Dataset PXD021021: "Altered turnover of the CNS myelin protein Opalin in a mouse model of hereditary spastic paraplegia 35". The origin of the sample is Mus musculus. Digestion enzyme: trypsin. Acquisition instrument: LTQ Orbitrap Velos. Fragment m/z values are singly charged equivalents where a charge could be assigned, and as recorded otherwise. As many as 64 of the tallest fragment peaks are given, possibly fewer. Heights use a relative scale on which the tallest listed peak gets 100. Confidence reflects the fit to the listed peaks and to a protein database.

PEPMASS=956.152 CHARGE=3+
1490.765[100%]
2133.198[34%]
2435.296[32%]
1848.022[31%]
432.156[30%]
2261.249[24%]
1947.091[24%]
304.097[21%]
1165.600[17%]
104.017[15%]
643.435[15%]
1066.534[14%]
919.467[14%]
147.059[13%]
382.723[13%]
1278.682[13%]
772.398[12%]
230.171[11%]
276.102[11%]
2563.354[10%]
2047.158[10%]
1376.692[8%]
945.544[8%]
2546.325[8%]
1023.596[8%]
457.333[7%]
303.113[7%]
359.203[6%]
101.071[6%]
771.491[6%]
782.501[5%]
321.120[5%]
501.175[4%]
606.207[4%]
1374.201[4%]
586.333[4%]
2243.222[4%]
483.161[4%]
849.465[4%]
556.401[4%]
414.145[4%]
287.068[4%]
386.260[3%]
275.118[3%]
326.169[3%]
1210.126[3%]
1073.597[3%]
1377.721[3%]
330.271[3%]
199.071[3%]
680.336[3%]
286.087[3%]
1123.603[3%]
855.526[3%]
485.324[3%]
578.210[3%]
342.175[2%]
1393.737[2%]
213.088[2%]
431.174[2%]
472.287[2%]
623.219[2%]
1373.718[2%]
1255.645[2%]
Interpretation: C[Propionamide]EQC[Propionamide]QSVVK[TMT6plex]PDIVFFGENLPSR - secure
PTMs: propionamide on C1, propionamide on C4 and a TMT 6/10/11-plex tag on K9 | Elemental formula: C123[13C]4H201N32[15N]O38S2 | Matched intensity: 82% | Cleavages seen: 16 of 21 | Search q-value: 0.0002 | Protein match: NAD-dependent protein deacetylase sirtuin-2 (Sirt2, Q8VDQ8) | Location: 221-242 | Protein's organism: Mus musculus | Precursor neutral mass: 2865.434 Da | Residues whose order the peaks leave open: C1-E2, P10-D11, G16-E17, P20-R22
Assigned peaks: 359.203 = y(3) | 472.287 = y(4) | 586.333 = y(5) | 772.398 = y(7) | 919.467 = y(8) | 1066.534 = y(9) | 1165.600 = y(10) | 1278.682 = y(11) | 1490.765 = y(13) | 1848.022 = y(14) | 1947.091 = y(15) | 1023.596 = y(16) 2+ | 2133.198 = y(17) | 2261.249 = y(18) | 2435.296 = y(19) | 2563.354 = y(20) | 304.097 = b(2) | 432.156 = b(3) | 606.207 = b(4) | 1376.692 = b(9) | 342.175 = y(3)-NH3 | 2243.222 = y(18)-H2O | 2546.325 = y(20)-NH3 | 286.087 = b(2)-H2O | 414.145 = b(3)-H2O | 680.336 = b(9)-NH3 2+ | 147.059 = a(1) | 276.102 = a(2) | 578.210 = a(4) | 213.088 = internal PD | 275.118 = internal QC[Propionamide]-CO | 303.113 = internal QC[Propionamide] | 326.169 = internal PDI | 431.174 = internal QC[Propionamide]Q | 457.333 = internal VK[TMT6plex] | 556.401 = internal VVK[TMT6plex] | 643.435 = internal SVVK[TMT6plex] | 101.071 = immonium Q | 230.171 = whole tag